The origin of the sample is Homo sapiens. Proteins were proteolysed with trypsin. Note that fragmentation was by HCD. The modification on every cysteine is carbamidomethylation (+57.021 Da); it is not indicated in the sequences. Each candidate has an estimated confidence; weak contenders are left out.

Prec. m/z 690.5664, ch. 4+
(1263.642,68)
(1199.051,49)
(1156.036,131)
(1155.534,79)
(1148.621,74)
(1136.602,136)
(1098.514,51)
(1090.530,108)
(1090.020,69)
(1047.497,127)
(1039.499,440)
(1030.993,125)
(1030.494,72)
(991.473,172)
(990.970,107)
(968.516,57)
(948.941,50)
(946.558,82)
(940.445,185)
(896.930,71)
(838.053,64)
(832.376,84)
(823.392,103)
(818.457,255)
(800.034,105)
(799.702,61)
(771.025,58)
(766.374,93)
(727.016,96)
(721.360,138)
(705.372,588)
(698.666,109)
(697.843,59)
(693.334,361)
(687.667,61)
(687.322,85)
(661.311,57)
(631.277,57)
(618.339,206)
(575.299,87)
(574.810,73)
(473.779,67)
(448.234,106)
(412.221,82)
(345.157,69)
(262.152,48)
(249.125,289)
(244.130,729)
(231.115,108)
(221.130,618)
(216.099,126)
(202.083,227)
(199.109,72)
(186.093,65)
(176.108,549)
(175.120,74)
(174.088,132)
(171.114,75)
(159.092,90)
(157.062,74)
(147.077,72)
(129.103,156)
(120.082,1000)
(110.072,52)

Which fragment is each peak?
y1 +R (175.120) | y2 +S (262.152) | y3 +W (448.234) | y5 +GL (618.339) | y6 +S (705.372) | y7 +L (818.457) | y8 +K (946.558) | y8 2+ (473.779) | y10 +SD (1148.621) | y10 2+ (574.810) | y11 +D (1263.642) | y12 2+ +M (697.843) | y13 2+ +H (766.374) | y14 2+ +N (823.392) | y15 2+ +F (896.930) | y16 2+ +S (940.445) | y17 2+ +T (990.970) | y18 2+ +P[Oxidation] (1047.497) | y18 3+ (698.666) | y20 2+ +DT (1155.534) | y21 2+ +S (1199.051) | y21 3+ (799.702) | b2 +FT (249.125) | b2-H2O (231.115) | b3-H2O (345.157) | a2 (221.130) | int GL (171.114) | int NS-CO (174.088) | int NS (202.083) | int TN (216.099) | int DK (244.130) | H immonium (110.072) | F immonium (120.082) | W immonium (159.092) | y21 3+ M+1 (800.034) | y17 2+ M+1 (991.473) | y20 2+ M+1 (1156.036)

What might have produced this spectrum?
1. FTNSDTP[Oxidation]TSFNHMDSDKLSGLWSR (confidence 98%)

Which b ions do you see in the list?
b2.

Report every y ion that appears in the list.
y1, y2, y3, y5, y6, y7, y8, y10, y11, y12, y13, y14, y15, y16, y17, y18, y20 and y21.

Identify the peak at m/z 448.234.
That peak, m/z 448.234, is y3: the last 3 residues (WSR), charge 1+.

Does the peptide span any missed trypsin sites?
Missed after K17; count 1.